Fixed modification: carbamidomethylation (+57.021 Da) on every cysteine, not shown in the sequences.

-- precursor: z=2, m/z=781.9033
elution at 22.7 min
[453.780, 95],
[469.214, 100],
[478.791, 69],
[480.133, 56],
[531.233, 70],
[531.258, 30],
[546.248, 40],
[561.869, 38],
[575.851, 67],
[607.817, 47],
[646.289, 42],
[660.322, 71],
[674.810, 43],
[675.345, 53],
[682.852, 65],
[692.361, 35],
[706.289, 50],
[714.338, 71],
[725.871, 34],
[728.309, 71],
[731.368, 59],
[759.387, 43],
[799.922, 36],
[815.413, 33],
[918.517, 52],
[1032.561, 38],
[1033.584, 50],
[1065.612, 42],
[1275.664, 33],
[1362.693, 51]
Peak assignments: 692.361 y7, 918.517 y9, 1032.561 y10, 1275.664 y12, 1362.693 y13, 531.233 b5
Top hit: LSSNENILGSSDKAK - 90%
Mods: none
Chemical formula: C64H111N19O26
Calculated mass: 1561.7948 Da
Bonds covered: 5 of 14
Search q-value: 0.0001
Taxon: Caulobacter vibrioides
Order not shown by the fragments: L1-S2, N4-E5, G9-K15

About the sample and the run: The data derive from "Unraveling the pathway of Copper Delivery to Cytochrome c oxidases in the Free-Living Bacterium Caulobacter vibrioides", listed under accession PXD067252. The sample analysed here came from Caulobacter vibrioides NA1000. The digestion used trypsin. The mass spectrometer was timsTOF Pro.